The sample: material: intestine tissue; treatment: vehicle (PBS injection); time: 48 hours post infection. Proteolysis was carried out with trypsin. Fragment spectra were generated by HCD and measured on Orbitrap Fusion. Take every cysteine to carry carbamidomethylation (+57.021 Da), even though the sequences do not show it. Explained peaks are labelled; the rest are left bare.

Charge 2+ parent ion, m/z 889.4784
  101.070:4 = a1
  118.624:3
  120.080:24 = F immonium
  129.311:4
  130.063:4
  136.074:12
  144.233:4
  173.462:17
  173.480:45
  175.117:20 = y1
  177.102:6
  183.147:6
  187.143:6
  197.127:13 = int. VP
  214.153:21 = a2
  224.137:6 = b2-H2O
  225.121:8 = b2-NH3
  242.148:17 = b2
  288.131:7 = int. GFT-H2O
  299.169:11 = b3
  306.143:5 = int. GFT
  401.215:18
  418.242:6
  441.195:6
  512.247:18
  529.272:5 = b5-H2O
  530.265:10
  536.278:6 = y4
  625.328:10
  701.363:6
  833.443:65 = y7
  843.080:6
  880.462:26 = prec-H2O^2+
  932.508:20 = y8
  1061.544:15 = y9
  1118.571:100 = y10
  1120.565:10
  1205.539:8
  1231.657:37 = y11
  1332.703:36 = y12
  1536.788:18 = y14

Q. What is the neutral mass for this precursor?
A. 1776.942 Da, found by subtracting 1.00728 from the m/z and multiplying the difference by 2.

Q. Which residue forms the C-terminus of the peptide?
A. Arginine (R).

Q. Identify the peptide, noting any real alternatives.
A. QLGFTIGEVPISFVDR, 99%